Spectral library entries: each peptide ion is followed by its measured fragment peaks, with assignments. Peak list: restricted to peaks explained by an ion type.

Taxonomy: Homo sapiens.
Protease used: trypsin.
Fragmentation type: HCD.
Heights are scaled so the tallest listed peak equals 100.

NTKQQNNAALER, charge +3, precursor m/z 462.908
143.082,7.3 [internal AA]
158.092,3.4 [y1-NH3]
175.119,22.0 [y1]
188.103,11.2 [a2]
216.098,9.7 [b2]
287.135,5.7 [y2-NH3]
304.162,17.7 [y2]
349.168,4.1 [b6-NH3++]
405.696,3.6 [b7-H2O++]
406.190,8.9 [b7-NH3++]
414.702,4.3 [b7++]
417.245,58.9 [y3]
441.709,3.7 [b8-NH3++]
450.223,5.1 [b8++]
471.256,3.8 [y4-NH3]
472.250,4.3 [b4]
488.283,100.0 [y4]
513.259,4.3 [y9-H2O++]
559.320,45.2 [y5]
577.801,6.5 [y10-NH3++]
586.314,14.2 [y10++]
600.310,5.1 [b5]
628.321,3.4 [y11-NH3++]
656.337,5.3 [y6-NH3]
673.363,19.4 [y6]
697.326,4.7 [b6-NH3]
714.354,5.5 [b6]
787.406,6.1 [y7]
898.432,4.5 [y8-NH3]
915.463,7.5 [y8]
1026.502,3.9 [y9-NH3]
1043.528,3.5 [y9]
Certainty: secure

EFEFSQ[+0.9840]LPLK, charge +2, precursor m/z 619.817
120.081,68.4 [imm. F]
129.102,16.2 [y1-H2O]
130.086,10.6 [y1-NH3]
147.113,24.8 [y1]
183.149,21.9 [internal LP-CO]
199.071,4.6 [internal SQ[+0.9840]-H2O]
211.144,17.6 [internal LP]
217.081,8.3 [internal SQ[+0.9840]]
235.108,4.6 [internal FS]
249.123,60.1 [a2]
259.107,31.0 [b2-H2O]
260.196,10.2 [y2]
277.118,18.1 [b2]
330.165,5.6 [internal SQ[+0.9840]L]
339.239,5.7 [y3-H2O]
346.140,9.0 [internal EFS-H2O]
357.249,100.0 [y3]
364.149,5.2 [internal EFS]
388.149,17.7 [b3-H2O]
470.332,26.8 [y4]
599.376,11.1 [y5]
686.407,50.5 [y6]
833.476,42.9 [y7]
944.509,7.4 [y8-H2O]
962.518,22.1 [y8]
Certainty: secure